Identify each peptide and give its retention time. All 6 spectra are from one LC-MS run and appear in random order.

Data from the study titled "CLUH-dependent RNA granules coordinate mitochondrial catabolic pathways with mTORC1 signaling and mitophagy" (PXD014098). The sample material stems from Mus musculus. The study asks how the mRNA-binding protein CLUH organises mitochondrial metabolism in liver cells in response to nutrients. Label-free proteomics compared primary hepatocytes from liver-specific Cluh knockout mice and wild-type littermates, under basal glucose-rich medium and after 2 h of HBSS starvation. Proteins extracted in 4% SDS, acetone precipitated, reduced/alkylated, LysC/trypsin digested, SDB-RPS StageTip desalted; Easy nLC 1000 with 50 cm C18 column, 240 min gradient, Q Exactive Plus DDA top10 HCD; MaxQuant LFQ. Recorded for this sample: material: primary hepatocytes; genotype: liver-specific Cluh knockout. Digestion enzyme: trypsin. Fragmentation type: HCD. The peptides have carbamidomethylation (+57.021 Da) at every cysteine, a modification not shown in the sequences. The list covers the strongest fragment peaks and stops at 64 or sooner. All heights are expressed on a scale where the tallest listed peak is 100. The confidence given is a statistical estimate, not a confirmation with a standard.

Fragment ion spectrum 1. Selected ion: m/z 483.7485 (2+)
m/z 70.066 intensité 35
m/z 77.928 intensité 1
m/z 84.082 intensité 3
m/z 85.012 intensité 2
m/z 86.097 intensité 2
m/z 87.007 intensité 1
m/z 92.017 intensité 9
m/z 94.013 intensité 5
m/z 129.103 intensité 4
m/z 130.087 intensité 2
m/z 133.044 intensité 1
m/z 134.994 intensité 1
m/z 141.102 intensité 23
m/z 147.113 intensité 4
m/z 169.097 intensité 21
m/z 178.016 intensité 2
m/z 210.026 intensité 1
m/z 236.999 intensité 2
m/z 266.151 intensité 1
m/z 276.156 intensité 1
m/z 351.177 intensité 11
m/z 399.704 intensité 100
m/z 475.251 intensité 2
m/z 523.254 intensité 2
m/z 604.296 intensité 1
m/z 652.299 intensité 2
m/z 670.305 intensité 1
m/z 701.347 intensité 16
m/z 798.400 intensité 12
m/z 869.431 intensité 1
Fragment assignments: Imm-P 70.066, Imm-K-NH3 84.082, y(1)-H2O 129.103, y(1)-NH3 130.087, a(2) 141.102, y(1) 147.113, b(2) 169.097, b(3) 266.151, y(2) 276.156, y(6)++ 351.177, y(7)++ 399.704, y(4) 475.251, PPEAQ internal 523.254, y(5) 604.296, PPEAQE internal 652.299, y(6) 701.347, y(7) 798.400, y(8) 869.431
Suggested sequence: PAPPEAQEK
Assignment confidence: 99%
Other candidates: none in contention
Recorded at 18.5 min

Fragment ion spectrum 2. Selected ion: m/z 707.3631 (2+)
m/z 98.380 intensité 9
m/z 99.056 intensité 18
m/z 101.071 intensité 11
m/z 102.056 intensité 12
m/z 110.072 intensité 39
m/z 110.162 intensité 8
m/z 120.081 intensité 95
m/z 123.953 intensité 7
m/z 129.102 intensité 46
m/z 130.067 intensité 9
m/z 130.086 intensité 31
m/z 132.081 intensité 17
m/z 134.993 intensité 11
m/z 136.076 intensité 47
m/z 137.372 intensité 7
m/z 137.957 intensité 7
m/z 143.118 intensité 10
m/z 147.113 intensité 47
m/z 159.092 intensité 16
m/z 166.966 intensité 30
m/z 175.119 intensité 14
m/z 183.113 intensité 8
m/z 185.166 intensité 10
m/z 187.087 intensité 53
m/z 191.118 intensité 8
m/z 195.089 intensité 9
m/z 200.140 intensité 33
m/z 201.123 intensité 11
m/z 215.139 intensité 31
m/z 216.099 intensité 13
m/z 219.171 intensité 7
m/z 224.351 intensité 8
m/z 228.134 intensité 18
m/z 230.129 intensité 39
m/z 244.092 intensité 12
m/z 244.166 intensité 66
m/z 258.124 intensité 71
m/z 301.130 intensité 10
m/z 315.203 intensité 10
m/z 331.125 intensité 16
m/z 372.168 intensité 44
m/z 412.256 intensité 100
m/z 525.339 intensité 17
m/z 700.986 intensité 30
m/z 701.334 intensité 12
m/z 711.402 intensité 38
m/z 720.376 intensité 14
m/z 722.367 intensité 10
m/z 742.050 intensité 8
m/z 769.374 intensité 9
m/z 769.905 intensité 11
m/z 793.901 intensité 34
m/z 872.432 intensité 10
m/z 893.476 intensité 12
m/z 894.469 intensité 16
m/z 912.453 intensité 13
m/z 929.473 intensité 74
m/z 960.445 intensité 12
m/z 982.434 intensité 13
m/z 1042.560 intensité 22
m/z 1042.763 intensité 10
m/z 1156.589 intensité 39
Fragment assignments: y(1)-H2O 129.102, y(1)-NH3 130.086, y(1) 147.113, Imm-W 159.092, NI-CO internal 200.140, NI internal 228.134, a(2) 230.129, y(2) 244.166, b(2) 258.124, WN internal 301.130, y(3) 315.203, b(3) 372.168, y(4) 412.256, y(5) 525.339, y(7) 711.402, y(8)-NH3 912.453, y(8) 929.473, y(9) 1042.560, y(10) 1156.589
Suggested sequence: AWNIW(diox)ADIPAPK
Assignment confidence: 90%
Other candidates: none in contention
Recorded at 160.6 min

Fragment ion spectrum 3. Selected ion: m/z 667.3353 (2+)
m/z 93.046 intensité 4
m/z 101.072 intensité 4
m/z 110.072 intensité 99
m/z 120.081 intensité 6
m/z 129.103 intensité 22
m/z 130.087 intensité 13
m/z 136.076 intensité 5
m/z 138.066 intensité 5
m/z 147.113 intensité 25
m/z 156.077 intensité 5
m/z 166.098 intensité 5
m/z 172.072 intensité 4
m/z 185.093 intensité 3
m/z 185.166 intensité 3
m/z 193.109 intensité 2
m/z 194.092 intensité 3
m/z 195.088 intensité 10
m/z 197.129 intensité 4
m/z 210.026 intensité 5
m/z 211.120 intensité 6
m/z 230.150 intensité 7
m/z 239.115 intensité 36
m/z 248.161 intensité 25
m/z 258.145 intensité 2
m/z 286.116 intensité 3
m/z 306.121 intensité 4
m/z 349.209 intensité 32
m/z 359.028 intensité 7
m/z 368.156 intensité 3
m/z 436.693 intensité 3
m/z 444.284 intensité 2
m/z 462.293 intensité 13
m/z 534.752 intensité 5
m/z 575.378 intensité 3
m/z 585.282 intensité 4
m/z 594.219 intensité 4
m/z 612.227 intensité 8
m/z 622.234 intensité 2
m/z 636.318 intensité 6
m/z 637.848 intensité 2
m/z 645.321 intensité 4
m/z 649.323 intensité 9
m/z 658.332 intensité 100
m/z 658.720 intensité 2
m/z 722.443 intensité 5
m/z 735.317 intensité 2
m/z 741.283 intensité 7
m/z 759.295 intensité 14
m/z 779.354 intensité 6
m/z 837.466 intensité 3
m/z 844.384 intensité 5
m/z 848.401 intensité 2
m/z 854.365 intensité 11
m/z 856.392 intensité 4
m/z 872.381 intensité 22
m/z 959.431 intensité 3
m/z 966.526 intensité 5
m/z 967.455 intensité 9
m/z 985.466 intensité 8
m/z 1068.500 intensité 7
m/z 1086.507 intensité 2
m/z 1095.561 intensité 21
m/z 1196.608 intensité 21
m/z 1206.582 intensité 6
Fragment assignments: Imm-H 110.072, Imm-F 120.081, y(1)-H2O 129.103, y(1)-NH3 130.087, y(1) 147.113, a(2) 211.120, y(2)-H2O 230.150, b(2) 239.115, y(2) 248.161, y(3) 349.209, b(3) 368.156, b(7)++ 436.693, y(4)-H2O 444.284, y(4) 462.293, b(9)-H2O++ 534.752, y(5) 575.378, b(10)-H2O++ 585.282, b(5)-H2O 594.219, b(5) 612.227, parent-H2O++ 658.332, y(6) 722.443, b(6)-H2O 741.283, b(6) 759.295, y(7) 837.466, a(7) 844.384, b(7)-H2O 854.365, b(7) 872.381, b(8)-H2O 967.455, b(8) 985.466, b(9)-H2O 1068.500, b(9) 1086.507, y(9) 1095.561, y(10) 1196.608
Suggested sequence: HTEEDFIITTK
Assignment confidence: 99%
Other candidates: none in contention
Recorded at 79.5 min

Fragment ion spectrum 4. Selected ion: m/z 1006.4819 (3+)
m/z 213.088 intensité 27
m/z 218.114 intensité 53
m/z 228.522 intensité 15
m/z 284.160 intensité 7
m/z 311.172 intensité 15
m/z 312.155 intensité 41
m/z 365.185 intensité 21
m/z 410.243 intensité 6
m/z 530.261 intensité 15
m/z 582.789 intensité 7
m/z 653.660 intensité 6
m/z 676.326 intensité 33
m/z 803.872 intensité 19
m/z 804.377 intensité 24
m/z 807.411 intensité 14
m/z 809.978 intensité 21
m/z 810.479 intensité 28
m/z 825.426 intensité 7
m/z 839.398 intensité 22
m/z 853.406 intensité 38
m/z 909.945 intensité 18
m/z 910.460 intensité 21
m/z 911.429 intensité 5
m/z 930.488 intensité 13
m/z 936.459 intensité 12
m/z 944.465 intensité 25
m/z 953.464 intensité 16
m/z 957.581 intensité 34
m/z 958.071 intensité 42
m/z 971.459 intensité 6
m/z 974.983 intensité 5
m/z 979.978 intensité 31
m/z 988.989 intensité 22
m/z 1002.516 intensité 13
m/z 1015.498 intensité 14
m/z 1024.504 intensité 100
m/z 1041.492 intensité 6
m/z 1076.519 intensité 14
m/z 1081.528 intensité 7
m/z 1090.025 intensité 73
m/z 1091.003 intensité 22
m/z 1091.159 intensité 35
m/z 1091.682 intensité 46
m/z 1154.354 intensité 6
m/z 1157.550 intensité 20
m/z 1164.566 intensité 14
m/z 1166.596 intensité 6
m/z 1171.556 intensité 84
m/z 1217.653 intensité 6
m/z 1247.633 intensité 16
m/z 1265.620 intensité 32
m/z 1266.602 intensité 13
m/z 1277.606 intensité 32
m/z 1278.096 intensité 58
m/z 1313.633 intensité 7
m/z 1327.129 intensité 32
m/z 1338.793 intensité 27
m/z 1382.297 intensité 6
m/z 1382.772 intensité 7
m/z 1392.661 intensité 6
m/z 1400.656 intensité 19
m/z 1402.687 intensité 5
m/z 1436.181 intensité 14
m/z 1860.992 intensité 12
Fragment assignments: PD internal 213.088, y(2) 218.114, PDV internal 312.155, y(3) 365.185, PDVFA internal 530.261, b(10)++ 582.789, y(6) 676.326, b(14)++ 803.872, b(14)++ isotope 804.377, b(7) 807.411, y(7) 839.398, b(15)++ 853.406, b(16)++ 909.945, b(8) 936.459, b(17)-H2O++ 944.465, b(17)++ 953.464, b(18)-H2O++ 979.978, b(18)++ 988.989, b(19)-H2O++ 1015.498, b(19)++ 1024.504, b(20)++ 1090.025, b(10) 1164.566, b(21)++ 1171.556, b(11) 1265.620, b(23)++ 1277.606, b(24)++ 1327.129, b(25)++ 1400.656, b(26)++ 1436.181
Suggested sequence: DLIDRHGEEVTPEDVLSAAMYPDVFAQ
Assignment confidence: 99%
Other candidates: none in contention
Recorded at 223.6 min

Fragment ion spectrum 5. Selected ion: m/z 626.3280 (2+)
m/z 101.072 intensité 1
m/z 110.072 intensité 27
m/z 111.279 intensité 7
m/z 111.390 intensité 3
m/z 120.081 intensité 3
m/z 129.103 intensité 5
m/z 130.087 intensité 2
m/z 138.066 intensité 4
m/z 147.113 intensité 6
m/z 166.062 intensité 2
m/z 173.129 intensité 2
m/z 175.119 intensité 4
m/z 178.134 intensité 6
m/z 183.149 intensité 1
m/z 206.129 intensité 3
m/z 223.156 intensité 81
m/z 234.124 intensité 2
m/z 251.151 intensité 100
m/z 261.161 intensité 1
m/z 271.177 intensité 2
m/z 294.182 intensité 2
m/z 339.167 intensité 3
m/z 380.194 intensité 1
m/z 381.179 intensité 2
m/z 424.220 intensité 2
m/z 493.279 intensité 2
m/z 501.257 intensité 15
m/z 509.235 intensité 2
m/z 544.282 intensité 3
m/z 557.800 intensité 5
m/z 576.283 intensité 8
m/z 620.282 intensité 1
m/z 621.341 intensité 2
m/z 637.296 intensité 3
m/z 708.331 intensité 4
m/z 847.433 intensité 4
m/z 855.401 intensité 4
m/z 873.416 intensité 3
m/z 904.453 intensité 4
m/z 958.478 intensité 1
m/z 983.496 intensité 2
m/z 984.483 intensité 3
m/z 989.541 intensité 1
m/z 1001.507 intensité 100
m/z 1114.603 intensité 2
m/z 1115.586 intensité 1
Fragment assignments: Imm-Q 101.072, Imm-H 110.072, Imm-F 120.081, y(1)-H2O 129.103, y(1)-NH3 130.087, y(1) 147.113, a(2) 223.156, b(2) 251.151, y(2) 294.182, b(7)++ 380.194, PGPQ(deam) internal 381.179, y(7)++ 424.220, y(4) 493.279, y(9)++ 501.257, PGPQ(deam)Q internal 509.235, y(10)++ 557.800, y(5) 621.341, PGPQ(deam)QQ internal 637.296, y(7) 847.433, y(8) 904.453, b(9) 958.478, y(9)-NH3 984.483, y(9) 1001.507
Suggested sequence: HLPGPQ(deam)QQAFK
Assignment confidence: 85%
Other candidates: HLPGPQQ(deam)QAFK 10%
Recorded at 58.0 min

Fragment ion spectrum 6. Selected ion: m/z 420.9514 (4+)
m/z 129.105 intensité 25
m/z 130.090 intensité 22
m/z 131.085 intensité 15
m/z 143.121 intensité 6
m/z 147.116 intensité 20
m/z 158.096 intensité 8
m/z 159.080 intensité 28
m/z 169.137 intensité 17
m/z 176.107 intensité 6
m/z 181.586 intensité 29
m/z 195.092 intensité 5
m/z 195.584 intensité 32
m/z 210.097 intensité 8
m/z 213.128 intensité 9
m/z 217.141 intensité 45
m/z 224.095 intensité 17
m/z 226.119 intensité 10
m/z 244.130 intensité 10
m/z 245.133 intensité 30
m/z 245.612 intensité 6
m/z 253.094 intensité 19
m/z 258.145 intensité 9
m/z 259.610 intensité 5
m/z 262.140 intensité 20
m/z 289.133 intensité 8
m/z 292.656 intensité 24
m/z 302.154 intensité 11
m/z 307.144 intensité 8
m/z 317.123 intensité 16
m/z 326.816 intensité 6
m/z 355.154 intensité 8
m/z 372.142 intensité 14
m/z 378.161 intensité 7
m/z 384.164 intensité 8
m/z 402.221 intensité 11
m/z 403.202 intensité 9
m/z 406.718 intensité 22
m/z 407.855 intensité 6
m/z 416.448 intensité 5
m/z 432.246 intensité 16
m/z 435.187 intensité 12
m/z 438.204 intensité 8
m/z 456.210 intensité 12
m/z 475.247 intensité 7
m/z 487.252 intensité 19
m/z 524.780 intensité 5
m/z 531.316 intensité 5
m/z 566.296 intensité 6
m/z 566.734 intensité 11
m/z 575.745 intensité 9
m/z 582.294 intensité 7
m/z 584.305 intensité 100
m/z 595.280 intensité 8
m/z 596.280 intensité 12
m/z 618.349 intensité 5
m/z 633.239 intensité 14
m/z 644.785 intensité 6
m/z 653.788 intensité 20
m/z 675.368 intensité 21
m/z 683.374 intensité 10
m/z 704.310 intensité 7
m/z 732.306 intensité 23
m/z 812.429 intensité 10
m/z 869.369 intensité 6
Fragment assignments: y(2)-H2O 244.130, b(2) 253.094, b(5)++ 259.610, y(2) 262.140, b(6)++ 317.123, b(10)+++ 355.154, b(3)-H2O 372.142, b(11)+++ 384.164, y(8)++ 406.718, parent-H2O++++ 416.448, y(4) 432.246, b(8)++ 435.187, y(9)++ 475.247, y(10)++ 524.780, y(5) 531.316, b(11)-H2O++ 566.734, b(11)++ 575.745, y(11)++ 582.294, y(6) 618.349, b(6) 633.239, b(13)-H2O++ 644.785, b(13)++ 653.788, y(7) 675.368, a(7) 704.310, b(7) 732.306, y(8) 812.429, b(8) 869.369
Suggested sequence: HDHGADVHHGSVGLDK
Assignment confidence: 99%
Other candidates: none in contention
Recorded at 19.3 min